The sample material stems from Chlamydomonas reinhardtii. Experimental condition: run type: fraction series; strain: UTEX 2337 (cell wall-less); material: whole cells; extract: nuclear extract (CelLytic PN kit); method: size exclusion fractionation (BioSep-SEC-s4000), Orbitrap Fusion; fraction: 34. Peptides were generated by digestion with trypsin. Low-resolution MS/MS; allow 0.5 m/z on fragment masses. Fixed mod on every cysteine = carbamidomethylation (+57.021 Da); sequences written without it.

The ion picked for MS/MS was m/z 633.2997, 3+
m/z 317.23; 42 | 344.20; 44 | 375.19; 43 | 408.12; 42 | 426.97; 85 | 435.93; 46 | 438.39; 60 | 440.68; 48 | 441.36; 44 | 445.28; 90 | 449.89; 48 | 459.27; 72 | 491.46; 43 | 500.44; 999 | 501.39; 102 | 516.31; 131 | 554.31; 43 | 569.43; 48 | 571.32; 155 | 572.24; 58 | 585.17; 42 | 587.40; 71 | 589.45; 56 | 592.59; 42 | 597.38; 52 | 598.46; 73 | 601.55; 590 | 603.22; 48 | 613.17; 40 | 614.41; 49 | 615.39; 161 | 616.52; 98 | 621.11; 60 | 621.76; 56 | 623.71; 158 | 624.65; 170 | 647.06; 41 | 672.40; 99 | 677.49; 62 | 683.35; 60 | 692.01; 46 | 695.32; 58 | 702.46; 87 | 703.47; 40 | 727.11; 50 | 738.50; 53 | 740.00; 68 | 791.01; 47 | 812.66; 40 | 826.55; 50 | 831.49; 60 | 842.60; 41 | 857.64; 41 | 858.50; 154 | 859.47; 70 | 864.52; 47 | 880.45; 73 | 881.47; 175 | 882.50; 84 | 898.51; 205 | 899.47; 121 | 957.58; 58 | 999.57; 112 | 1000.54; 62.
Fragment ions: y3 +AAR 317.23, y4 +Q 445.28, y5 +A 516.31, y6 +A 587.40, y7 +D 702.46, y8 +E 831.49, y10 +PA 999.57, y10^2 500.44, b12^2 692.01, y6-H2O 569.43, b7-H2O 881.47, y7+i 703.47, y10+i 1000.54
Leading candidate: Q(deam)YSKDYIPAEDAAQAAR
Reliability: moderate
Lower-ranked matches: QYSKDYIPAEDAAQAAR via the M+1 peak [very low]
Deamidation and a 13C precursor both add about 1 Da.
Organism: Chlamydomonas reinhardtii